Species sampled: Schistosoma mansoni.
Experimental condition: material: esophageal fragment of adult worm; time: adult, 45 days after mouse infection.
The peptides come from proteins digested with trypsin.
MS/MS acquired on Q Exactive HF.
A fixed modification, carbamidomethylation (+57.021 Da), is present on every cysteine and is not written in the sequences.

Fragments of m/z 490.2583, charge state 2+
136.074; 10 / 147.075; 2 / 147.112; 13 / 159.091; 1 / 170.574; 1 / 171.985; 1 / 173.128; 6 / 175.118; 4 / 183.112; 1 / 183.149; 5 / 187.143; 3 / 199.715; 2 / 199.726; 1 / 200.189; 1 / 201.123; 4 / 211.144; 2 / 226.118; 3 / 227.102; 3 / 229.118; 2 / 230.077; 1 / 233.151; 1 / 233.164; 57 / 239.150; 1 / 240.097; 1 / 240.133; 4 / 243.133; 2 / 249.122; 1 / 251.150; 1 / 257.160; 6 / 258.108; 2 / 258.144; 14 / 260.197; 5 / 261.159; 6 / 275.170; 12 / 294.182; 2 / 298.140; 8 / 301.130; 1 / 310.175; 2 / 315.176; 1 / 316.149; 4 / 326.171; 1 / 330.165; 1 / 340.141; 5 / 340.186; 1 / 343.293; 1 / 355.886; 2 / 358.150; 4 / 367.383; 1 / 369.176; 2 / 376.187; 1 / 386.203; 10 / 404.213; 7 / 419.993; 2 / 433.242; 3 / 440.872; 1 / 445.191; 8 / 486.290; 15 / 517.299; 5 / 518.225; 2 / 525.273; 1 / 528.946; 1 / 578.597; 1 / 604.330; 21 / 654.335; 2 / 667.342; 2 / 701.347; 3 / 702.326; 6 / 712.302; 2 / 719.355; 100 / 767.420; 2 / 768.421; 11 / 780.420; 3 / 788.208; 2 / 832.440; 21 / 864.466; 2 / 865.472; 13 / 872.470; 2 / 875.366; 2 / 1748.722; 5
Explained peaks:
147.112  y1
275.170  y2
404.213  y3
517.299  y4
604.330  y5
719.355  y6
832.440  y7
261.159  b2
376.187  b3
257.160  y2-18
258.144  y2-17
386.203  y3-18
701.347  y6-18
702.326  y6-17
233.164  a2
173.128  int SL-28
183.112  int SL-18
201.123  int SL
229.118  int LD
240.097  int EQ-18
243.133  int LE
258.108  int EQ
298.140  int LDS-18
316.149  int LDS
330.165  int SLE
445.191  int DSLE
Best match: FLDSLEQK
Chance of being right: 99%
PTMs: none; Chemical formula: C44H70N10O15; Calculated mass: 978.5022 Da; Protein: Tropomyosin, putative (G4M1N6); Protein positions: 52-59; Residues the ladder does not order: none